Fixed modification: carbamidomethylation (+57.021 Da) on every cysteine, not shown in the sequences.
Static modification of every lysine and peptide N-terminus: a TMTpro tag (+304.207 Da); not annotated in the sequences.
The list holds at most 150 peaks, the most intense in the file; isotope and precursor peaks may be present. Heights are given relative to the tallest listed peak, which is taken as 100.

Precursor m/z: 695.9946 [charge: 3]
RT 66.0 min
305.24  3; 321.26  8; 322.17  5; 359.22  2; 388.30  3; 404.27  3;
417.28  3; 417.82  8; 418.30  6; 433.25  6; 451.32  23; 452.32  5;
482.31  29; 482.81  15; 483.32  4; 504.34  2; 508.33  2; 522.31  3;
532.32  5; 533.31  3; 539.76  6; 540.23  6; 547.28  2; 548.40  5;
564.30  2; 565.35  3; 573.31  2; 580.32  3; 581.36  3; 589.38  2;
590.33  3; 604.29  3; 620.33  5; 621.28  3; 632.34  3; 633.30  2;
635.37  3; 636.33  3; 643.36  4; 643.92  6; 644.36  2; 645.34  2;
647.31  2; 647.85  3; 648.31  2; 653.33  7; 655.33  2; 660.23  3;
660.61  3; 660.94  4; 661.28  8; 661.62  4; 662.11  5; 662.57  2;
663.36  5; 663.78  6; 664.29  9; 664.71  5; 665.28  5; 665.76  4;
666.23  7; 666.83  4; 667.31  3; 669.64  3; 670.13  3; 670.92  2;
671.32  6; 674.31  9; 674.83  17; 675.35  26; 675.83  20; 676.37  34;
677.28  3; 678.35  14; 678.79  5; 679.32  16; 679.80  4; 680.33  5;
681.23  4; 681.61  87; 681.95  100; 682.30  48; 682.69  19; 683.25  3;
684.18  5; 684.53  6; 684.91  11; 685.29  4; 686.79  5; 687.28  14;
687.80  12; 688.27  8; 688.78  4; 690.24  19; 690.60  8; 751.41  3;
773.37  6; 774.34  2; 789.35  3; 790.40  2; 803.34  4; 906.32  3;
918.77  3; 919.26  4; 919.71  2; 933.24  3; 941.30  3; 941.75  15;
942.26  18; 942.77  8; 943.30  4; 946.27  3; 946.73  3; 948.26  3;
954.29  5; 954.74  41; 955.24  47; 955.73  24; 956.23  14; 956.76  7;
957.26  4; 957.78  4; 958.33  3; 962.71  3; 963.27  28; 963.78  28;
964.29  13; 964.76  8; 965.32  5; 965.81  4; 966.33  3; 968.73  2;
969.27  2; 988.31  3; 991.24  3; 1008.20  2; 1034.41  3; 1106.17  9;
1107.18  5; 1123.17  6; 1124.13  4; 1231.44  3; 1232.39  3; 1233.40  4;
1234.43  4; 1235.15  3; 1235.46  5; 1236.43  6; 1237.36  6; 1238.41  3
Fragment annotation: 451.32 is y5; 508.33 is y6; 565.35 is y7; 675.83 is y16++; 963.78 is b7; 942.26 is b18++
Top candidate: M[Oxidation]AAAAVQGGRSGGSGGCSGAG (prob. 45%)
Neutral mass: 2084.962 Da

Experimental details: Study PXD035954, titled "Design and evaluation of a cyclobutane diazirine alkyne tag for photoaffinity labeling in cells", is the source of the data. Source species: Homo sapiens. The peptides result from digestion with trypsin. Spectra were recorded on Orbitrap Fusion Lumos using CID fragmentation. Expect fragment mass errors of up to 0.5 m/z.